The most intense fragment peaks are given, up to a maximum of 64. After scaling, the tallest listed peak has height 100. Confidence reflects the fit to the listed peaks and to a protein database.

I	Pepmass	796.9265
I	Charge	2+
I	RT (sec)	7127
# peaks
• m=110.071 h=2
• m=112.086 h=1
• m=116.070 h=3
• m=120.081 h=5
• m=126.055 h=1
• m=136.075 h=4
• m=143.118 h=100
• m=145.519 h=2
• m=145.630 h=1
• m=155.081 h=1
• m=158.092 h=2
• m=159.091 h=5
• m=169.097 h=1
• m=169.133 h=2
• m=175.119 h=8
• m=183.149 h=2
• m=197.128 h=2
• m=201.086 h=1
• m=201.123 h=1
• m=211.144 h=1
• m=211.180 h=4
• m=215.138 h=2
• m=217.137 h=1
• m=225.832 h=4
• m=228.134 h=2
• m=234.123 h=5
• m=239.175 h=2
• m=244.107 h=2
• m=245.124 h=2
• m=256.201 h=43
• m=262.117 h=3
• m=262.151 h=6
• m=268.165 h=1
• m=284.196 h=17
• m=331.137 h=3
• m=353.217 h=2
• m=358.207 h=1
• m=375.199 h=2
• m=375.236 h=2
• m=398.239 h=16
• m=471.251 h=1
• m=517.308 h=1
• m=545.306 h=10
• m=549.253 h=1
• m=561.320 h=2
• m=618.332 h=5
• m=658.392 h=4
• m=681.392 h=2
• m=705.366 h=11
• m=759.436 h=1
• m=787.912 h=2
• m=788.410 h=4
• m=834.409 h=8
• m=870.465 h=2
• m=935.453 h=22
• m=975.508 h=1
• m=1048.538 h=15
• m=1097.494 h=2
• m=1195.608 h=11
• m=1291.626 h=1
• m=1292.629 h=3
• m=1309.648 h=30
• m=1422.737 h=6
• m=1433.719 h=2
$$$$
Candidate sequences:
- (cam)-ILNFLTESGWISR (confidence 85%)
Modifications: carbamidomethylation on the N-terminus
Chemical formula: C73H113N19O21
Calculated mass: 1591.8358 Da
Mass error: +1.6 ppm
Backbone bonds with an ion: 11 of 12
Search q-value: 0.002
Organism: Homo sapiens
Observed mass: 1591.838 Da
Fragment matches: 175.119 is y_1, 262.151 is y_2, 375.236 is y_3, 618.332 is y_5, 705.366 is y_6, 834.409 is y_7, 935.453 is y_8, 1048.538 is y_9, 1195.608 is y_10, 1309.648 is y_11, 1422.737 is y_12, 284.196 is b_2, 398.239 is b_3, 545.306 is b_4, 658.392 is b_5, 759.436 is b_6, 975.508 is b_8, 158.092 is y_1-NH3, 245.124 is y_2-NH3, 358.207 is y_3-NH3, 1292.629 is y_11-NH3, 870.465 is b_7-H2O, 143.118 is a_1, 256.201 is a_2, 517.308 is a_4, 787.912 is precursor-H2O²⁺, 788.410 is precursor-NH3²⁺, 197.128 is int. LT-H2O, 201.123 is int. IS, 215.138 is int. LT, 228.134 is int. LN, 234.123 is int. NF-CO, 244.107 is int. GW, 262.117 is int. NF, 331.137 is int. SGW, 375.199 is int. LNF, 112.086 is Imm-R-NH3, 120.081 is Imm-F, 159.091 is Imm-W

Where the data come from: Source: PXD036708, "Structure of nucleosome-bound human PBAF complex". Sample species: Homo sapiens. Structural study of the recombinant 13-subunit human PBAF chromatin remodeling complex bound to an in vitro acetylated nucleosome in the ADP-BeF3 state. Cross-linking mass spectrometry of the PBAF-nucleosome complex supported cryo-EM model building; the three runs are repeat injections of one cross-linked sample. Conditions of this sample: strain: Expi293F; material: purified recombinant PBAF complex bound to acetylated nucleosome; treatment: DSS cross-linking with ADP-BeF3. Digest: trypsin. Spectra were recorded on Q Exactive using HCD fragmentation.